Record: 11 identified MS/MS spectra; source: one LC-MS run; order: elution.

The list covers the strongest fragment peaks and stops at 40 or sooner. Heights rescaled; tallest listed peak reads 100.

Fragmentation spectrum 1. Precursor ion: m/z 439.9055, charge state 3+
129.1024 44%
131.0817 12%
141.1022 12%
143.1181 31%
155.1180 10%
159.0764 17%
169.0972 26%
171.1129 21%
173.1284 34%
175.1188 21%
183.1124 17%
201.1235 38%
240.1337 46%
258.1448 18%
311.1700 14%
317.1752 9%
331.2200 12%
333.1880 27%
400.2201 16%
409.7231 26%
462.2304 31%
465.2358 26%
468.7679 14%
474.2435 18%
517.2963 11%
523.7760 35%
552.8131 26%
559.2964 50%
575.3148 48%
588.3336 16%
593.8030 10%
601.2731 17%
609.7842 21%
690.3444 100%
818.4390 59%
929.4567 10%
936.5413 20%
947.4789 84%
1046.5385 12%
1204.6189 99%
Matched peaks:
175.12 → y1 +R
333.19 → y3 +SA
462.23 → y4 +E
575.31 → y5 +L
690.34 → y6 +D
818.44 → y7 +K
409.72 → y7++
947.48 → y8 +E
474.24 → y8++
1046.54 → y9 +V
523.78 → y9++
559.30 → y10++ +A
1204.62 → y11 +S
201.12 → b2 +LS
465.24 → y8-H2O++
593.80 → y11-H2O++
183.11 → b2-H2O
173.13 → a2
131.08 → internal-SA-CO
143.12 → internal-AV-CO
159.08 → internal-SA
171.11 → internal-AV
240.13 → internal-EK-H2O
258.14 → internal-EK
Assignment: LSAVEKDLESAR, 99%
Modifications: none | Precursor error: +0.8 ppm | Share of listed intensity explained: 76% | Bond coverage: 10 of 11 | Protein match: Nucleoprotein TPR/MLP1 domain-containing protein (SMACR_00642, A0A8S8ZY40) | Organism: Sordaria macrospora

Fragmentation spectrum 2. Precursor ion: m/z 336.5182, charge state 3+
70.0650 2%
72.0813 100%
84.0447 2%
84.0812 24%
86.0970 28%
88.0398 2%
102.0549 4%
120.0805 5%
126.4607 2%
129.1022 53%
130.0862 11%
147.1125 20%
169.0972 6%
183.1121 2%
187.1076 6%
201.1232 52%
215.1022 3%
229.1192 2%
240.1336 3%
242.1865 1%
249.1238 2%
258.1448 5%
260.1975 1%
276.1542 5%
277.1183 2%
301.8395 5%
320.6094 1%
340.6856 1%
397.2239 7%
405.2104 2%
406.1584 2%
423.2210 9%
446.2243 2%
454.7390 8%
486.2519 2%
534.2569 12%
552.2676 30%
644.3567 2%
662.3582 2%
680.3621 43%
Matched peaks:
147.11 → y1 +K
276.15 → y2 +E
423.22 → y3 +F
552.27 → y4 +E
680.36 → y5 +K
340.69 → y5++
397.22 → y6++ +I
454.74 → y7++ +D
215.10 → b2 +VD
129.10 → y1-H2O
130.09 → y1-NH3
258.14 → y2-H2O
405.21 → y3-H2O
534.26 → y4-H2O
662.36 → y5-H2O
446.22 → y7-NH3++
187.11 → a2
201.12 → internal-DI-CO
229.12 → internal-DI
242.19 → internal-IK
249.12 → internal-EF-CO
277.12 → internal-EF
406.16 → internal-EFE
486.25 → internal-DIKE
72.08 → Imm-V
84.04 → Imm-E-H2O
84.08 → Imm-K-NH3
86.10 → Imm-L/I
88.04 → Imm-D
102.05 → Imm-E
120.08 → Imm-F
Assignment: VDIKEFEK, 99%
Modifications: none | Precursor error: -0.7 ppm | Share of listed intensity explained: 95% | Bond coverage: 7 of 7 | Protein match: DNA topoisomerase I (SMACR_04614, A0A8S8ZYZ8) | Organism: Sordaria macrospora

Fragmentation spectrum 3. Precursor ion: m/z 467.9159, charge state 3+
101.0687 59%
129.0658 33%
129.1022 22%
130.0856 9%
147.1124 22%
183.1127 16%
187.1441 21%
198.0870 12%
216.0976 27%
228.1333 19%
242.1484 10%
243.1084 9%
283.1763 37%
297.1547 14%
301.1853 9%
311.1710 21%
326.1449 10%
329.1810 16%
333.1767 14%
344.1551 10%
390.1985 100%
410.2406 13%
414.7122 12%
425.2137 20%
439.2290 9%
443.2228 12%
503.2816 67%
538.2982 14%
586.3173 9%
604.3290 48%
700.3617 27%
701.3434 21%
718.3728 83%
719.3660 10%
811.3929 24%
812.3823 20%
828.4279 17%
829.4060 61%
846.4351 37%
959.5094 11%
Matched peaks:
147.11 → y1 +K
333.18 → y3 +GE
390.20 → y4 +G
503.28 → y5 +L
604.33 → y6 +T
718.37 → y7 +N
846.44 → y8 +Q
959.51 → y9 +I
129.07 → b2 +GA
228.13 → b3 +V
443.22 → b6 +GGT
129.10 → y1-H2O
130.09 → y1-NH3
586.32 → y6-H2O
700.36 → y7-H2O
701.34 → y7-NH3
828.43 → y8-H2O
829.41 → y8-NH3
414.71 → y8-H2O++
425.21 → b6-H2O
538.30 → b7-H2O
198.09 → internal-NT-H2O
216.10 → internal-NT
242.15 → internal-IQ
243.11 → internal-QN
311.17 → internal-NTL-H2O
326.14 → internal-QNT-H2O
329.18 → internal-NTL
344.16 → internal-QNT
Assignment: GAVGGTIQNTLGGEK, 99%
Modifications: none | Precursor error: -0.1 ppm | Share of listed intensity explained: 77% | Bond coverage: 10 of 14 | Protein match: Uncharacterized protein (SMACR_04724, A0A8S8ZL00) | Organism: Sordaria macrospora

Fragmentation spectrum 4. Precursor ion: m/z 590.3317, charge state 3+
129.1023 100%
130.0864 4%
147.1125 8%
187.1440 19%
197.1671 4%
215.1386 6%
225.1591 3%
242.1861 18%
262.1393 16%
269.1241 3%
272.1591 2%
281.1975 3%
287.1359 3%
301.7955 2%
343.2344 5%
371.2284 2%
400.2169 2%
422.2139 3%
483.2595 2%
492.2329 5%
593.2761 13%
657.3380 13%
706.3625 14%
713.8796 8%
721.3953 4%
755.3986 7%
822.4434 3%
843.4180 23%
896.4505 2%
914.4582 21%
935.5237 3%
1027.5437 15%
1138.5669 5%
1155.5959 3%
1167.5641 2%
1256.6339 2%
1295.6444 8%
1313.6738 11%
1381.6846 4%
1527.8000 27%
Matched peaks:
147.11 → y1 +K
262.14 → y2 +D
492.23 → y4 +TE
593.28 → y5 +T
706.36 → y6 +L
843.42 → y7 +H
422.21 → y7++
914.46 → y8 +A
1027.54 → y9 +L
1155.60 → y10 +Q
1256.63 → y11 +T
1313.67 → y12 +G
657.34 → y12++
713.88 → y13++ +L
1527.80 → y14 +T
242.19 → b2 +LK
343.23 → b3 +T
129.10 → y1-H2O
130.09 → y1-NH3
896.45 → y8-H2O
1138.57 → y10-NH3
1295.64 → y12-H2O
755.40 → y14-H2O++
225.16 → b2-NH3
187.14 → internal-TL-CO
215.14 → internal-TL
269.12 → internal-GTQ-H2O
272.16 → internal-TLG
287.14 → internal-GTQ
400.22 → internal-LGTQ
Assignment: LKTLGTQLAHLTTEDK, 99%
Modifications: none | Precursor error: +0.1 ppm | Share of listed intensity explained: 93% | Bond coverage: 13 of 15 | Protein match: Leukotriene A-4 hydrolase homolog (SMACR_09169, A0A8S9A0X3) | Organism: Sordaria macrospora

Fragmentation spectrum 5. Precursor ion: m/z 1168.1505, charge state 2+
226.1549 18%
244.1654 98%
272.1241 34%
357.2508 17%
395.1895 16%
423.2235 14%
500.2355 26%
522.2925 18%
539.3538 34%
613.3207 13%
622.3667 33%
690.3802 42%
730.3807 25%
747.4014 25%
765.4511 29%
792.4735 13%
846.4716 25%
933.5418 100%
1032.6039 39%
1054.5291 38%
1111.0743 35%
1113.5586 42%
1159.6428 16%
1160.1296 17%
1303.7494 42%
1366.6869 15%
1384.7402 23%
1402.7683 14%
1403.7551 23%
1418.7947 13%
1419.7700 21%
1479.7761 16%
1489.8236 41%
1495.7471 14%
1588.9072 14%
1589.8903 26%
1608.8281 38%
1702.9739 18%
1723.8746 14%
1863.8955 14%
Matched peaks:
244.17 → y2 +PK
539.35 → y5 +PVV
765.45 → y7 +PE
933.54 → y9 +PA
1032.60 → y10 +V
1303.75 → y13 +GTI
1418.79 → y14 +D
1489.82 → y15 +A
1588.91 → y16 +V
747.40 → b6
846.47 → b7 +V
1402.77 → b13
226.15 → y2-H2O
730.38 → b6-NH3
1384.74 → b13-H2O
1159.64 → precursor-NH3++
395.19 → internal-PAPE
423.22 → internal-PEPV
522.29 → internal-PEPVV
Assignment: QVYDKLVADGTIVPAPEPVVPK, 90%
Modifications: none | Precursor error: +1.3 ppm | Share of listed intensity explained: 54% | Bond coverage: 9 of 21 | Protein match: ATP citrate synthase (acl1, A0A8S8ZNB4) | Organism: Sordaria macrospora

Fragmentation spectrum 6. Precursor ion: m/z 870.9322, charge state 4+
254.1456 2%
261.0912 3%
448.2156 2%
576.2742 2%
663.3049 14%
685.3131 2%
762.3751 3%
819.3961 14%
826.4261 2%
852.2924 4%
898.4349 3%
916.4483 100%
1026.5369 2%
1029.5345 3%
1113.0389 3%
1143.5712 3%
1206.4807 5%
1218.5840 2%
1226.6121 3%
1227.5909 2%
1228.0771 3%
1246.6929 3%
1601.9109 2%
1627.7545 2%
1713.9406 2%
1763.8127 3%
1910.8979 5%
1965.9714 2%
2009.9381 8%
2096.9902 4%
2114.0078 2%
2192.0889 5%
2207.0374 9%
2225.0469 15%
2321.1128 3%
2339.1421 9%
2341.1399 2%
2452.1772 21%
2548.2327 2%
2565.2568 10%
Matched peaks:
448.22 → y4
576.27 → y5 +Q
663.30 → y6 +S
762.38 → y7 +V
819.40 → y8 +G
916.45 → y9 +P
1029.53 → y10 +L
1143.57 → y11 +N
261.09 → b2 +ME
852.29 → b7
1206.48 → b10 +PKE
1763.81 → b15
1910.90 → b16 +F
2009.94 → b17 +V
2096.99 → b18 +S
2225.05 → b19 +Q
1113.04 → b19++
2452.18 → b21 +IN
2565.26 → b22 +L
898.43 → y9-H2O
2207.04 → b19-H2O
2321.11 → b20-NH3
2548.23 → b22-NH3
Assignment: MEC(cam)GPNYPKEPPIIHFVSQINLPGVSQTDGR, 99%
Modifications: carbamidomethylation on C3 | Precursor error: +0.9 ppm | Share of listed intensity explained: 84% | Bond coverage: 16 of 30 | Protein match: UBC core domain-containing protein (SMACR_03355, A0A8S8ZEU0) | Organism: Sordaria macrospora

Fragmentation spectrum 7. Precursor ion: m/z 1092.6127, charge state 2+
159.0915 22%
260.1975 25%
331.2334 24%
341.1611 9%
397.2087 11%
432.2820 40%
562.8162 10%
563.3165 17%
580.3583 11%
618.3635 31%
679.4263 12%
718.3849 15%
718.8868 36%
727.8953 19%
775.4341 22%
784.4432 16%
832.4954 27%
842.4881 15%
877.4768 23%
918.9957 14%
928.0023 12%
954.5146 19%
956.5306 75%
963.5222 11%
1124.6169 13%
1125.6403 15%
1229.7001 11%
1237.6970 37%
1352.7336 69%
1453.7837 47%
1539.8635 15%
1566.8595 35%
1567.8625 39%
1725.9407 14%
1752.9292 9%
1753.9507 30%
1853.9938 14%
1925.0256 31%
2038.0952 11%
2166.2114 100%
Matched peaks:
260.20 → y2 +IK
331.23 → y3 +A
432.28 → y4 +T
618.36 → y5 +W
832.50 → y7 +TL
580.36 → b6
679.43 → b7 +V
842.49 → b8 +Y
956.53 → b9 +N
1124.62 → b11 +PA
562.82 → b11++
1237.70 → b12 +L
1352.73 → b13 +D
1453.78 → b14 +T
1566.86 → b15 +L
1752.93 → b16 +W
1853.99 → b17 +T
1925.03 → b18 +A
2038.10 → b19 +I
718.38 → b14-H2O++
718.89 → b14-NH3++
775.43 → b15-NH3++
919.00 → b17-NH3++
954.51 → b18-NH3++
397.21 → internal-PALD
159.09 → Imm-W
1567.86 → b15 13C
Assignment: RPAVGVVYNPALDTLWTAIK, 99%
Modifications: none | Precursor error: +0.3 ppm | Share of listed intensity explained: 71% | Bond coverage: 13 of 19 | Protein match: Inositol-1-monophosphatase (SMACR_00999, A0A8S8ZN28) | Organism: Sordaria macrospora

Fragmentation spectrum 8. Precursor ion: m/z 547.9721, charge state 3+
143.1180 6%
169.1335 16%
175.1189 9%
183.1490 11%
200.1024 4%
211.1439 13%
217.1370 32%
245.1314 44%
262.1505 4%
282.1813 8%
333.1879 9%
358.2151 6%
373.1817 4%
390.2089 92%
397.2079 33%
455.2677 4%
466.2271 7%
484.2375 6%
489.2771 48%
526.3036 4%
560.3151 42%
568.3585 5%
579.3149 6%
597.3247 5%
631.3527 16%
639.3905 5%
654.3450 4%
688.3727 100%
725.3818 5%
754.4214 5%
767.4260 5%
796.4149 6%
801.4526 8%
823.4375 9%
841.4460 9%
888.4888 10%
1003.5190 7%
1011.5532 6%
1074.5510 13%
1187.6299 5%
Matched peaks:
175.12 → y1 +R
262.15 → y2 +S
333.19 → y3 +A
390.21 → y4 +G
489.28 → y5 +V
560.32 → y6 +A
631.35 → y7 +A
688.37 → y8 +G
801.45 → y9 +L
888.49 → y10 +S
1003.52 → y11 +D
1074.55 → y12 +A
1187.63 → y13 +L
245.13 → b2 +IM
358.22 → b3 +L
455.27 → b4 +P
639.39 → b6 +LA
754.42 → b7 +D
841.45 → b8 +S
1011.55 → b10 +LG
373.18 → y4-NH3
823.44 → b8-H2O
217.14 → a2
183.15 → internal-LP-CO
200.10 → internal-GAA
211.14 → internal-LP
282.18 → internal-PLA
397.21 → internal-PLAD
484.24 → internal-PLADS
597.32 → internal-PLADSL
Assignment: IMLPLADSLGAAVGASR, 99%
Modifications: none | Precursor error: +1.5 ppm | Share of listed intensity explained: 90% | Bond coverage: 15 of 16 | Protein match: Probable electron transfer flavoprotein subunit alpha (SMACR_01843, A0A8S9A3W1) | Organism: Sordaria macrospora

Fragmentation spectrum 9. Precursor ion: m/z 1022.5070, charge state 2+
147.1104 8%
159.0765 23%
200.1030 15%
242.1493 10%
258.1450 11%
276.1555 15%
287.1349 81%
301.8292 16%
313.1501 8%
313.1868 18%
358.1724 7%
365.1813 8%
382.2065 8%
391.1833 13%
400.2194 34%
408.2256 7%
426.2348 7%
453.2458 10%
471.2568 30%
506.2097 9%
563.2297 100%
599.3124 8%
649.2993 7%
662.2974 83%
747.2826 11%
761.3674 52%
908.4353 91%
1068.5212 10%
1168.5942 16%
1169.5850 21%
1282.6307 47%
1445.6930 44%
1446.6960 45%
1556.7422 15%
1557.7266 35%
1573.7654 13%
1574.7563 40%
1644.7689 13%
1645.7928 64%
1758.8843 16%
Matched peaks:
147.11 → y1 +K
276.16 → y2 +E
391.18 → y3 +D
506.21 → y4 +D
563.23 → y5 +G
662.30 → y6 +V
761.37 → y7 +V
908.44 → y8 +F
1168.59 → y10 +FI
1282.63 → y11 +N
1445.69 → y12 +Y
1573.77 → y13 +Q
159.08 → b2 +SA
287.13 → b3 +Q
400.22 → b4 +L
471.26 → b5 +A
599.31 → b6 +Q
258.15 → y2-H2O
382.21 → b4-H2O
453.25 → b5-H2O
200.10 → internal-AQ
242.15 → internal-QL
313.19 → internal-AQL
408.23 → internal-FIF
1446.70 → y12 13C
Assignment: SAQLAQYNFIFVVGDDEK, 99%
Modifications: none | Precursor error: +2.2 ppm | Share of listed intensity explained: 74% | Bond coverage: 15 of 17 | Protein match: threonine--tRNA ligase (SMACR_03505, A0A8S8ZFC1) | Organism: Sordaria macrospora

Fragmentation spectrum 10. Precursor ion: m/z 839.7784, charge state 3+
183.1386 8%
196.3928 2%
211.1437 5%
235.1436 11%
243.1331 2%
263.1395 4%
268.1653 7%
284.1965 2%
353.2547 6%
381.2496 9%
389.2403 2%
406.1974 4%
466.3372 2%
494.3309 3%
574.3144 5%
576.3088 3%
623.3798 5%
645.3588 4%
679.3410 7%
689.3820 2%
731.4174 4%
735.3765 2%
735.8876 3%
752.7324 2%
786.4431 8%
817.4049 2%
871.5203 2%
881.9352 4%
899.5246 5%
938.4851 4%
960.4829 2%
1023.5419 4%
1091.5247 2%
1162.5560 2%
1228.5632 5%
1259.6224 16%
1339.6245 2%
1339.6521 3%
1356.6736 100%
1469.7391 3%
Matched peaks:
731.42 → y6
960.48 → y8 +ND
1091.52 → y9 +M
1162.56 → y10 +A
1259.62 → y11 +P
1356.67 → y12 +P
1469.74 → y13 +L
735.38 → y13++
263.14 → b2 +YV
1339.65 → y12-NH3
235.14 → a2
211.14 → internal-PI
243.13 → internal-LE
268.17 → internal-PIG
284.20 → internal-IGL
381.25 → internal-PIGL
406.20 → internal-LEY
494.33 → internal-PIGLL
Assignment: YVPIGLLEYLPPAMNDRPPAYK, 90%
Modifications: none | Precursor error: -0.2 ppm | Share of listed intensity explained: 68% | Bond coverage: 8 of 21 | Protein match: tRNA-dihydrouridine(47) synthase [NAD(P)(+)] (SMACR_05742, A0A8S8ZJN4) | Organism: Sordaria macrospora

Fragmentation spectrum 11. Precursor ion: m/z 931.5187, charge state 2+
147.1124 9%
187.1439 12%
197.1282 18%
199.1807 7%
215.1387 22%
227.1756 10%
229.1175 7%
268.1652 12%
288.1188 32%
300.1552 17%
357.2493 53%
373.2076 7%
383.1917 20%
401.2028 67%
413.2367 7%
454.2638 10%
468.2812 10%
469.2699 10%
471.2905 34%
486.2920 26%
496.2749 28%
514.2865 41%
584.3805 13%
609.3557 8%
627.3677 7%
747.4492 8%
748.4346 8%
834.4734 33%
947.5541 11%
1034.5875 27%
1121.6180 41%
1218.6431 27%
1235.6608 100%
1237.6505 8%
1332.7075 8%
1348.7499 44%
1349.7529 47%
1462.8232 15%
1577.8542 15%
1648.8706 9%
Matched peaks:
147.11 → y1 +K
357.25 → y3 +PL
471.29 → y4 +N
584.38 → y5 +L
834.47 → y7 +SY
947.55 → y8 +L
1034.59 → y9 +S
1121.62 → y10 +S
1235.66 → y11 +N
1348.75 → y12 +I
215.14 → b2 +LT
401.20 → b4 +AD
514.29 → b5 +L
627.37 → b6 +I
454.26 → y4-NH3
1218.64 → y11-NH3
197.13 → b2-H2O
268.17 → b3-H2O
383.19 → b4-H2O
496.27 → b5-H2O
609.36 → b6-H2O
187.14 → a2
373.21 → a4
486.29 → a5
199.18 → internal-LI-CO
227.18 → internal-LI
229.12 → internal-DL
288.12 → internal-TAD
300.16 → internal-ADL
413.24 → internal-ADLI
1349.75 → y12 13C
Assignment: LTADLINSSLSYLNPLK, 99%
Modifications: none | Precursor error: +1.7 ppm | Share of listed intensity explained: 90% | Bond coverage: 12 of 16 | Protein match: U2 small nuclear ribonucleoprotein A' (SMACR_04749, A0A8S9A161) | Organism: Sordaria macrospora

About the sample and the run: The specimen is from Sordaria macrospora. Sample conditions: strain: R19027 (wild type); genotype: wild type; genome: PRJNA391581; material: mycelium; time: 7 days; medium: BMM liquid medium; method: trypsin digestion, pH 8. Protease for the digest: trypsin.